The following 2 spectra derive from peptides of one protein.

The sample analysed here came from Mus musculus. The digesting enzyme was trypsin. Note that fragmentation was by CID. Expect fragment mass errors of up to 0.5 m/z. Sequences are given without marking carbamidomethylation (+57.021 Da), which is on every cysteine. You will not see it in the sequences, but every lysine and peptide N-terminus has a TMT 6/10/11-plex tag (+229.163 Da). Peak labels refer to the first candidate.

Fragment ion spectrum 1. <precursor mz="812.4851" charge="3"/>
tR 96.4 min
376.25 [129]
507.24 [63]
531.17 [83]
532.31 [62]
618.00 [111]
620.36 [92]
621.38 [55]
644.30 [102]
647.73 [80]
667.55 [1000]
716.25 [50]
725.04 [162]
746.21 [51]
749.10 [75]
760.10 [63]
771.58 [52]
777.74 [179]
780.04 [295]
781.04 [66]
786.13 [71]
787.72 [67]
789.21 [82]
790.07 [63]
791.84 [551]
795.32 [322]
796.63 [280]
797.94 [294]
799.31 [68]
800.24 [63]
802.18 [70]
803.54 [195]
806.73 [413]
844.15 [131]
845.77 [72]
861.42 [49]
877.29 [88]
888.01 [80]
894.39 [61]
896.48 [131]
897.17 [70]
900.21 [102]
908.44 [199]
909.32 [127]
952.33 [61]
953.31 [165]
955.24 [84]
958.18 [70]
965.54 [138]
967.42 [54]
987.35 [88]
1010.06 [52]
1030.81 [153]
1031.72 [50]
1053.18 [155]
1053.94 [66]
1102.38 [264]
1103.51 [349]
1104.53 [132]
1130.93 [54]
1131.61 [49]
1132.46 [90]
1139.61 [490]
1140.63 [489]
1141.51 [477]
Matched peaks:
376.25  y1
507.24  y2
531.17  b3
618.00  y6++
620.36  y3
644.30  b4
667.55  y7++
725.04  y8++
780.04  b10++
806.73  precursor-H2O+++
844.15  b11++
877.29  y5
896.48  y11++
908.44  b12++
953.31  y12++
965.54  b13++
1030.81  b14++
1053.18  y14++
Likeliest peptide: TSLLTLEDVKQELMK (very strong, 99%)

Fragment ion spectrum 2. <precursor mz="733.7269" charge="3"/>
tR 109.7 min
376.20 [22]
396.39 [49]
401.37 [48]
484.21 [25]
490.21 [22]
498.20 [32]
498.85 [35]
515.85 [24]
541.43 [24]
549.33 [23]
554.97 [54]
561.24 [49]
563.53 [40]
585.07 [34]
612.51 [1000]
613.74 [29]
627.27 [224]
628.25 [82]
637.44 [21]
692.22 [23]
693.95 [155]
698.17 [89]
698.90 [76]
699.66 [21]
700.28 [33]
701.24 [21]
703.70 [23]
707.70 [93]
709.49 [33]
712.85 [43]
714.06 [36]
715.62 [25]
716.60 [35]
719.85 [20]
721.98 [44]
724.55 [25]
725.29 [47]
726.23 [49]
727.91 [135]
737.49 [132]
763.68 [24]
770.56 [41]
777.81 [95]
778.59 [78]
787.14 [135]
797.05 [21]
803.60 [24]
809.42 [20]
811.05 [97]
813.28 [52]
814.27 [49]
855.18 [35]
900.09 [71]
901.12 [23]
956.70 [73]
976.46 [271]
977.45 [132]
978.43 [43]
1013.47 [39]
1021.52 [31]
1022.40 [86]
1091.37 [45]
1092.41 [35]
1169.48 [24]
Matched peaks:
612.51  b8++
627.27  y5
628.25  y5 iso1
693.95  b9++
726.23  y6
727.91  precursor-H2O+++
737.49  b10++
777.81  b11-H2O++
787.14  b11++
813.28  y7
976.46  y8
Likeliest peptide: ERFEGFLDYSVPEILR (very strong, 99%)

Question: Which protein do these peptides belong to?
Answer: ATP-dependent RNA helicase DHX29 (Dhx29, Q6PGC1).

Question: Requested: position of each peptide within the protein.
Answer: ERFEGFLDYSVPEILR (996-1011), TSLLTLEDVKQELMK (1168-1182).

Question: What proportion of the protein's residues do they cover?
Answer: In residues: 31 of 1365, or 2%.